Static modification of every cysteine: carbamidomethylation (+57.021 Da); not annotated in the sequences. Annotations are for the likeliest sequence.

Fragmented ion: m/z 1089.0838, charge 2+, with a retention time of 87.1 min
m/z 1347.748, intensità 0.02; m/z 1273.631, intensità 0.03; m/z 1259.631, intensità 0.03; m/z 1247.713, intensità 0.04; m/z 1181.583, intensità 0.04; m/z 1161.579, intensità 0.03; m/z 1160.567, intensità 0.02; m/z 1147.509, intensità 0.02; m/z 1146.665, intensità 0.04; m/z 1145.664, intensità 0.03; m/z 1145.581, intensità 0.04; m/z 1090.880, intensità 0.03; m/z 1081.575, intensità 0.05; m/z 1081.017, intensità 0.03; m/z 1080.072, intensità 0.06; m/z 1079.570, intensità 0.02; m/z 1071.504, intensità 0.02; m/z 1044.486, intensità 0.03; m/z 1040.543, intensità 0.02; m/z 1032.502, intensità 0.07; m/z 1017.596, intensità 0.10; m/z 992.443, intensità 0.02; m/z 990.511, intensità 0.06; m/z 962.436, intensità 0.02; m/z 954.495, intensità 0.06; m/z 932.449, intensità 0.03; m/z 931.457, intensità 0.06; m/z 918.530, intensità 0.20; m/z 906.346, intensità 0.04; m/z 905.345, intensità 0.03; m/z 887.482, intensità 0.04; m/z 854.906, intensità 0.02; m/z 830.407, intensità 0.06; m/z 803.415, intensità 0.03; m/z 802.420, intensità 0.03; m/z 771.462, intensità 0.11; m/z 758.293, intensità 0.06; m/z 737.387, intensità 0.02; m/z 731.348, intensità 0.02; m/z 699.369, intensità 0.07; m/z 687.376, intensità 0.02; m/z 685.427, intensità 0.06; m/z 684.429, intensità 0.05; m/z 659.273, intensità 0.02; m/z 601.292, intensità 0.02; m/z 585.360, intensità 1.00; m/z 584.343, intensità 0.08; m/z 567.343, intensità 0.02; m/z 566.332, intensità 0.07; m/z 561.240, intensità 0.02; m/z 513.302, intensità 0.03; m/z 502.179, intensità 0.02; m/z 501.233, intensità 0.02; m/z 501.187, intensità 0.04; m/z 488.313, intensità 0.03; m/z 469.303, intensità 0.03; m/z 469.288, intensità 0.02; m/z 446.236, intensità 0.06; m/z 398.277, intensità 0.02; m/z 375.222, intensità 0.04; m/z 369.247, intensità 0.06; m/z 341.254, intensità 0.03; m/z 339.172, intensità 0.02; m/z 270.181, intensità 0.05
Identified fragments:
- y_5, 585.360
- y_8, 918.530
- y_7, 771.462
- y_9, 1017.596
- b_7, 584.343
- b_8, 699.369
- b_11, 1032.502
- b_7-H2O, 566.332
- y_18++, 954.495
- b_9, 830.407
- b_10, 931.457
- precursor-H2O++, 1080.072
- b_4, 369.247
- b_3, 270.181
- y_6, 684.429
- y_3, 375.222
- y_10 isotope, 1146.665
- a_4, 341.254
- y_10, 1145.664
- b_13, 1259.631
- b_12 isotope, 1161.579
- y_4, 488.313
- b_6, 513.302
- b_12, 1160.567
- y_5-H2O, 567.343
- y_12, 1347.748
Candidates, best first:
1. VVAVGSADMTTQVFSVPLLDK	0.99
Modified residues: none; Monoisotopic mass: 2176.1450 Da; Mass error: +3.7 ppm; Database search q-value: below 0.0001; Observed mass: 2176.153 Da; Residues the ladder does not order: V1-A3, G5-S6, L19-K21

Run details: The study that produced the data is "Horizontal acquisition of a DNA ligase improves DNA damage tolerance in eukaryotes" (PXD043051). The origin of the sample is Adineta vaga. Enzyme: trypsin. Analysis was carried out on timsTOF Pro.